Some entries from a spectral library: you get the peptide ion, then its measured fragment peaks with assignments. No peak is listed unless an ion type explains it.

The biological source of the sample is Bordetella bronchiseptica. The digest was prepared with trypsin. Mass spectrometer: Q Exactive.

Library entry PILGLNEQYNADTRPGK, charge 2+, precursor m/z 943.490
101.071	5	immonium Q
129.103	17	y1-H2O
130.087	5	y1-NH3
136.076	7	immonium Y
143.117	6	int(LG-CO)
147.113	5	y1
171.113	5	int(LG)
183.150	100	a2
186.124	4	y2-H2O
211.144	79	b2
216.098	5	int(NE-CO)
228.136	5	int(LN)
244.093	7	int(NE)
258.158	5	int(TR)
284.198	4	int(ILG)
301.187	13	y3
324.228	11	b3
353.254	6	a4
381.250	22	b4
398.239	5	int(LGLN)
414.200	7	int(GLNE)
466.339	11	a5
494.332	6	b5
558.338	51	y5
608.383	8	b6
656.334	5	y6-NH3
673.362	5	y6
858.442	13	y8
1021.497	20	y9
1149.554	13	y10
1278.601	13	y11
1392.656	21	y12
1562.732	15	y14
1675.820	9	y15
How sure: 99%

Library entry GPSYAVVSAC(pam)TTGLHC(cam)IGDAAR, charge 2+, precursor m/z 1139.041
127.087	18	a2
136.076	22	immonium Y
175.119	43	y1
242.113	16	b3
317.193	50	y3
387.165	13	b4-H2O
448.220	13	a5
458.205	30	b5-H2O
476.214	15	b5
489.240	34	y5
547.290	31	a6
557.269	35	b6-H2O
575.283	32	b6
602.331	19	y6
762.356	17	y7
899.414	33	y8
1170.565	25	y11
1271.611	25	y12
1445.665	57	y13
1516.690	33	y14
1603.731	100	y15
1702.814	58	y16
1801.869	17	y17
How sure: 90%